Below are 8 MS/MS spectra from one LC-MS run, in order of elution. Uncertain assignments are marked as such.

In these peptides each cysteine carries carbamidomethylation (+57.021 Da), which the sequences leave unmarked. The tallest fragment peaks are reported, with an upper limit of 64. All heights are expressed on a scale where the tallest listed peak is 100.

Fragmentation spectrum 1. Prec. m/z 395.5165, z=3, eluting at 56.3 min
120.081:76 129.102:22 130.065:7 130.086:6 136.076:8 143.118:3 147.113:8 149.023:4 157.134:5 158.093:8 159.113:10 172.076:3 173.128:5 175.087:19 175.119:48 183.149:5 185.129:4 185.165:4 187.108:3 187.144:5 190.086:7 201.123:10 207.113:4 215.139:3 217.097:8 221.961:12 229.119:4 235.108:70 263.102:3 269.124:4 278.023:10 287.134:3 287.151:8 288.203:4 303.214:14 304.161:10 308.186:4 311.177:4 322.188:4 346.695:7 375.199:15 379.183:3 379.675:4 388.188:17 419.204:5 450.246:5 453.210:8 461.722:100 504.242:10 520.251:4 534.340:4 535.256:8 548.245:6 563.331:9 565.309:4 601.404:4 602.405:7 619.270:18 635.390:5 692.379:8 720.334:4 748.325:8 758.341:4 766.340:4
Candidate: DFFRDEAER (99%)
Mass error: +1.6 ppm
Observed mass: 1183.528 Da
Cleavage: one end was not made by the enzyme
What each peak is: y1 at 175.119 | y2 at 304.161 | y3 at 375.199 | y4 at 504.242 | y5 at 619.270 | y6^2 at 388.188 | y7^2 at 461.722 | y8^2 at 535.256 | b2 at 263.102 | y1-NH3 at 158.093 | y2-NH3 at 287.134 | y6-NH3 at 758.341 | y6-H2O^2 at 379.183 | y6-NH3^2 at 379.675 | y7-NH3^2 at 453.210 | a2 at 235.108 | int. FRD at 419.204 | int. FRDE at 548.245 | Imm-F at 120.081

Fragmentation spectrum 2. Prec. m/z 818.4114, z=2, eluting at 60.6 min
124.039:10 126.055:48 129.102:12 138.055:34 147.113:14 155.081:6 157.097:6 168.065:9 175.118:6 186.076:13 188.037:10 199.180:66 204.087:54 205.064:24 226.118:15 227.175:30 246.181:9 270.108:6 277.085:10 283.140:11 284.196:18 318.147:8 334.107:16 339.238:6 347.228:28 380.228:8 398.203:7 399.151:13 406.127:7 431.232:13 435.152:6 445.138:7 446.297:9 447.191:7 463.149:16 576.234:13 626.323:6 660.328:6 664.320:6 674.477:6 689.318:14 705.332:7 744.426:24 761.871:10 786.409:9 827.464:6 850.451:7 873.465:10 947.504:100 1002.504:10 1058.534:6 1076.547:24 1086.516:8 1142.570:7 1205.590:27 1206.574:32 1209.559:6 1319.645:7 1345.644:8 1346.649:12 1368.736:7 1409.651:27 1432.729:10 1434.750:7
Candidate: ILGM[Oxidation]EEPSN[HexNAc]VTVK (70%); else ILGM[Oxidation]EEPS[HexNAc]NVTVK (20%)
The doubt is over which residue is modified.
Observed mass: 1634.808 Da
What each peak is, taking the likeliest candidate: y1 at 147.113 | y2 at 246.181 | y3 at 347.228 | y4 at 446.297 | y6 at 850.451 | y7 at 947.504 | y8 at 1076.547 | y9 at 1205.590 | y11 at 1409.651 | y11^2 at 705.332 | y12^2 at 761.871 | b2 at 227.175 | b3 at 284.196 | b4 at 431.232 | b6 at 689.318 | y1-H2O at 129.102 | y8-H2O at 1058.534 | y11-CH4SO at 1345.644 | a2 at 199.180 | p-CH4SO^2 at 786.409 | int. GM[Oxidation] at 205.064 | int. M[Oxidation]E at 277.085 | int. LGM[Oxidation] at 318.147 | int. GM[Oxidation]E at 334.107 | int. M[Oxidation]EE at 406.127 | int. LGM[Oxidation]E at 447.191 | int. GM[Oxidation]EE at 463.149 | y11-CH4SO isotope at 1346.649

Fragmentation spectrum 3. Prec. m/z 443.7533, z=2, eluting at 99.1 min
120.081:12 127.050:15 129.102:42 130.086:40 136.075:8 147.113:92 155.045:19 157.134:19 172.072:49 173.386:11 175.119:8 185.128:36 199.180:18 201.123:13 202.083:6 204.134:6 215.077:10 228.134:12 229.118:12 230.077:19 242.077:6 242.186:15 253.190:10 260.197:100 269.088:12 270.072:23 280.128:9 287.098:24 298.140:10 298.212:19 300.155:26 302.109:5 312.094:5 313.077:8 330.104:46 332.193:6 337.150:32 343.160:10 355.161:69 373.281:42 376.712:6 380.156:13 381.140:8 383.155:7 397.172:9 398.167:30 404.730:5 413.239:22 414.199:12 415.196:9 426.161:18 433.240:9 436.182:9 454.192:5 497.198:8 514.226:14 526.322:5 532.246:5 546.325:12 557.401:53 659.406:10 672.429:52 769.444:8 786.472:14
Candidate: [Carbamyl]-GNDIALLK (40%); else [Carbamyl]-GNDIALIK (40%)
The sequence fits with Ile and with Leu.
Observed mass: 885.492 Da
What each peak is, taking the likeliest candidate: y1 at 147.113 | y2 at 260.197 | y3 at 373.281 | y5 at 557.401 | y6 at 672.429 | y7 at 786.472 | b2 at 215.077 | b3 at 330.104 | b5 at 514.226 | y1-H2O at 129.102 | y1-NH3 at 130.086 | y2-H2O at 242.186 | y7-NH3 at 769.444 | b3-H2O at 312.094 | b3-NH3 at 313.077 | b4-NH3 at 426.161 | b5-NH3 at 497.198 | a3 at 302.109 | int. IA-CO at 157.134 | int. IA at 185.128 | int. DI-CO at 201.123 | int. ND-CO at 202.083 | int. DI at 229.118 | int. ND at 230.077 | int. IAL at 298.212 | int. DIA at 300.155 | int. NDI at 343.160 | int. DIAL at 413.239 | int. NDIA at 414.199

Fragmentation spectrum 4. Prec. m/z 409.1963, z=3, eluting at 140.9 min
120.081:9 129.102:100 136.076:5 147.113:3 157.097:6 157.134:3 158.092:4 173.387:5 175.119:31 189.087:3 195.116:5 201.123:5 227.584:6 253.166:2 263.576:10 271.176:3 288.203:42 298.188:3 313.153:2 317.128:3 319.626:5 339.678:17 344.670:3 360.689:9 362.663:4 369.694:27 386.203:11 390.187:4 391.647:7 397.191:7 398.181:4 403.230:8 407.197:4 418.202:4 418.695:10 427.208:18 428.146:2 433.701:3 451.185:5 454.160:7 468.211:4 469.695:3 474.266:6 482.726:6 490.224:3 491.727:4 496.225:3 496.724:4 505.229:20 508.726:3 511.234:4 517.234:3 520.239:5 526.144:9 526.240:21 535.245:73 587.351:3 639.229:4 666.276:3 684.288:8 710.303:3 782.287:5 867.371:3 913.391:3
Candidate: GVSEDILADLR, carrying a calcium ion in place of two protons (+37.947 Da) at an undetermined site (90%)
Observed mass: 1224.567 Da
What each peak is: y1 at 175.119 | y2 at 288.203 | y3 at 403.230 | y4 at 474.266 | y5 at 587.351 | y7^2 at 427.208 | y8^2 at 491.727 | y9^2 at 535.245 | y10^3 at 390.187 | b2 at 157.097 | b5 at 526.144 | b6 at 639.229 | y1-NH3 at 158.092 | y2-NH3 at 271.176 | y3-NH3 at 386.203 | y7-H2O^2 at 418.202 | y7-NH3^2 at 418.695 | y8-H2O^2 at 482.726 | y9-H2O^2 at 526.240 | a2 at 129.102 | int. D[Cation:Ca]ILA at 451.185

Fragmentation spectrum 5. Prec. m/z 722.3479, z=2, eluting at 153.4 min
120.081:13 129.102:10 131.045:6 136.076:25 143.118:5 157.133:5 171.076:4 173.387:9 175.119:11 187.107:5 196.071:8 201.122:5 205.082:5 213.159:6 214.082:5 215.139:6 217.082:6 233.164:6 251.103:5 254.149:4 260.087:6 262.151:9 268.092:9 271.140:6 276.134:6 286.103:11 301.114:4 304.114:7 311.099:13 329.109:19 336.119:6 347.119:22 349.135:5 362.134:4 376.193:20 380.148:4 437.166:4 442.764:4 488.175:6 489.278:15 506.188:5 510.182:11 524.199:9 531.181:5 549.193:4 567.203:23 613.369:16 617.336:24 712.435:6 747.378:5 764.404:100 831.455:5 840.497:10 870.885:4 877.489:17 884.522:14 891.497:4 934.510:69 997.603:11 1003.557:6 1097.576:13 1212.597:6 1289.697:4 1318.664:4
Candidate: [Carbamyl]-STDYGIFQINSR (90%)
Mass error: +1.6 ppm
Observed mass: 1442.681 Da
What each peak is: y1 at 175.119 | y2 at 262.151 | y3 at 376.193 | y4 at 489.278 | y5 at 617.336 | y6 at 764.404 | y7 at 877.489 | y8 at 934.510 | y9 at 1097.576 | y10 at 1212.597 | b1 at 131.045 | b3 at 347.119 | b4 at 510.182 | b5 at 567.203 | y6-NH3 at 747.378 | b2-H2O at 214.082 | b3-H2O at 329.109 | b5-H2O at 549.193 | int. TD at 217.082 | int. FQ at 276.134 | int. DYG at 336.119 | int. TDY-H2O at 362.134 | int. TDY at 380.148 | int. TDYG at 437.166 | Imm-F at 120.081 | Imm-Y at 136.076

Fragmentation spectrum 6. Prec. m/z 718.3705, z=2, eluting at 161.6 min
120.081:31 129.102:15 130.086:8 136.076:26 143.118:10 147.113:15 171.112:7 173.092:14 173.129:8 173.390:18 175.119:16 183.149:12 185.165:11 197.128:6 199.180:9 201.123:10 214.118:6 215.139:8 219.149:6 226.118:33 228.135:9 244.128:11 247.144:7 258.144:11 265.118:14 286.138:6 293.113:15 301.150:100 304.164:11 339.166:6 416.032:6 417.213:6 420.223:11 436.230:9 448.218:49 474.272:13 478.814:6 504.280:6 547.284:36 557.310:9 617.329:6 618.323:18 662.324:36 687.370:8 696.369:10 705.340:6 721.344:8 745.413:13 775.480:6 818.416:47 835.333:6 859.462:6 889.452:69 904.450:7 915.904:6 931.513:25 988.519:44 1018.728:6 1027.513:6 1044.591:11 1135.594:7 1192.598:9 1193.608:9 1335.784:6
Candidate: [Carbamyl]-TVGFVAVGPEGGFR (90%)
Mass error: +0.6 ppm
Observed mass: 1434.726 Da
What each peak is: y1 at 175.119 | y4 at 436.230 | y6 at 662.324 | y8 at 818.416 | y9 at 889.452 | y10 at 988.519 | y11 at 1135.594 | b2 at 244.128 | b3 at 301.150 | b4 at 448.218 | b5 at 547.284 | b6 at 618.323 | b2-H2O at 226.118 | a4 at 420.223 | int. VA-CO at 143.118 | int. VA at 171.112 | int. FV-CO at 219.149 | int. AVG at 228.135 | int. FV at 247.144 | int. VGF at 304.164 | Imm-F at 120.081

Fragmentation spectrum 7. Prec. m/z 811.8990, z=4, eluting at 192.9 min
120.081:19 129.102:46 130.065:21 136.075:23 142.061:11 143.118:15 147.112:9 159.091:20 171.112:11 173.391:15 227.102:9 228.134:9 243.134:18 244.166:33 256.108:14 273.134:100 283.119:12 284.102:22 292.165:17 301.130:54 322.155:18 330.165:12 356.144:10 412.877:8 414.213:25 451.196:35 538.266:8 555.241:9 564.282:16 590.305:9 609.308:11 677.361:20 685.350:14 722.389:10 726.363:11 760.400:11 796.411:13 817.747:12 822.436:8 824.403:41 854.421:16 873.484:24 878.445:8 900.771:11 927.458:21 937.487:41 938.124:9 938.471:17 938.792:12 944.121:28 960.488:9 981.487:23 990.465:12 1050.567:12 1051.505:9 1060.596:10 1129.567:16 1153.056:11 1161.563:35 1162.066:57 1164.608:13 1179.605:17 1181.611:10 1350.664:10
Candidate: NWLESYKPEELFDANGAVKDDVLAFM[Oxidation]PK at M+2 (90%)
Observed mass: 3243.567 Da (M+2 peak)
What each peak is: y1 at 147.112 | y2 at 244.166 | y4 at 538.266 | y5 at 609.308 | y6 at 722.389 | y9 at 1051.505 | y10 at 1179.605 | y10^2 at 590.305 | y15^2 at 796.411 | y17^2 at 927.458 | y21^2 at 1161.563 | y24^2 at 1350.664 | y24^3 at 900.771 | y26^3 at 981.487 | b2 at 301.130 | b3 at 414.213 | y1-H2O at 129.102 | y21-CH4SO^2 at 1129.567 | y21-NH3^2 at 1153.056 | b2-H2O at 283.119 | b2-NH3 at 284.102 | a2 at 273.134 | int. AV-CO at 143.118 | int. AV at 171.112 | int. PE at 227.102 | int. GAV at 228.134 | int. LE at 243.134 | int. YK at 292.165 | int. LES at 330.165 | int. PEE at 356.144 | Imm-F at 120.081 | Imm-Y at 136.075 | Imm-W at 159.091 | y21^2 isotope at 1162.066

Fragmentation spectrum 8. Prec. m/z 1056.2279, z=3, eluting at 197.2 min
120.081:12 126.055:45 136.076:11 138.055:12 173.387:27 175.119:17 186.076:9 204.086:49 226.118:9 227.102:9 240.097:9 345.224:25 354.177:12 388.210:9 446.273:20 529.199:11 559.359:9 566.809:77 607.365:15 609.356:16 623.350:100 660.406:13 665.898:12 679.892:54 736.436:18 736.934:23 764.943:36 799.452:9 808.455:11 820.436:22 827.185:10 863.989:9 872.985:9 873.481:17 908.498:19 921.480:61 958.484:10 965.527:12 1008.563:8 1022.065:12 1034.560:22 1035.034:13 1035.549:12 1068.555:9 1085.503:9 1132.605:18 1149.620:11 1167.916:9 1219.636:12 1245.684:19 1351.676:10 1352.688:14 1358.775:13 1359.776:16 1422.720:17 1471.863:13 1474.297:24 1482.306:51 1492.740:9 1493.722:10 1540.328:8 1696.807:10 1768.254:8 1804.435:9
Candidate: LSLHRPALEDLLLGSEAN[HexNAc]LTCTLTGLR (85%)
Mass error: -2.7 ppm
Observed mass: 3165.662 Da
What each peak is: y1 at 175.119 | y3 at 345.224 | y4 at 446.273 | y5 at 559.359 | y6 at 660.406 | y7 at 820.436 | y8 at 921.480 | y9 at 1034.560 | y10 at 1351.676 | y11 at 1422.720 | b5 at 607.365 | b10 at 1132.605 | b10^2 at 566.809 | b11 at 1245.684 | b11^2 at 623.350 | b12 at 1358.775 | b12^2 at 679.892 | b13 at 1471.863 | b13^2 at 736.436 | b14^2 at 764.943 | b15^2 at 808.455 | b16^2 at 872.985 | b17^2 at 908.498 | b15-H2O^2 at 799.452 | b16-H2O^2 at 863.989 | b23-NH3^2 at 1352.688 | b13^2 isotope at 736.934 | b16^2 isotope at 873.481 | b12 isotope at 1359.776

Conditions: Sample conditions: organism: human gut microbiota; material: fecal microbes (stool). Proteins were proteolysed with trypsin. The instrument in this experiment was Orbitrap Fusion; ions were fragmented by HCD.